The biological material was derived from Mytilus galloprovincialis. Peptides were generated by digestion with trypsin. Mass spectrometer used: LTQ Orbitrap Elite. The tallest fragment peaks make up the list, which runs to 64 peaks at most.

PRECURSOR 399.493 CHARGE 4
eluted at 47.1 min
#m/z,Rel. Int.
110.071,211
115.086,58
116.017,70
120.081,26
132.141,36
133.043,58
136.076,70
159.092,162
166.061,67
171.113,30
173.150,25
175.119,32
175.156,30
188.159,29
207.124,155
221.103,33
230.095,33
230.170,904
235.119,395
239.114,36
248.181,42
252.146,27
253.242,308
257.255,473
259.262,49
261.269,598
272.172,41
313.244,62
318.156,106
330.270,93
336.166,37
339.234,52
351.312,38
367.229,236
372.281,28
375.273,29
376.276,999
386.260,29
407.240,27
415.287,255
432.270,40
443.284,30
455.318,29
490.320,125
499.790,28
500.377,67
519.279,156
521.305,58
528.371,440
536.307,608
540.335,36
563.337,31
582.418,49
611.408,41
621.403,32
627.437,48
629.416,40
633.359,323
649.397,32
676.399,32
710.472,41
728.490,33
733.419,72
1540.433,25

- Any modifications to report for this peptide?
  Yes, the peptide is modified: a TMT 6/10/11-plex tag on K3, carbamidomethylation on C9 and a TMT 6/10/11-plex tag on K10.

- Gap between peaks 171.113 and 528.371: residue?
  Gap 357.258: lysine (K) with a TMT 6/10/11-plex tag, residue mass 357.258.

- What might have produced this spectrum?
  IGK(tmt)PHTVPC(cam)K(tmt) 0.99

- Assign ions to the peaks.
  110.071 imm(H), 133.043 imm(C(cam)), 171.113 b2, 230.170 cleaved tag, 318.156 int PHT-H2O, 336.166 int PHT, 376.276 y1, 432.270 b6(2+), 500.377 a3, 519.279 y2-NH3, 528.371 b3, 536.307 y2, 633.359 y3, 649.397 int GK(tmt)PH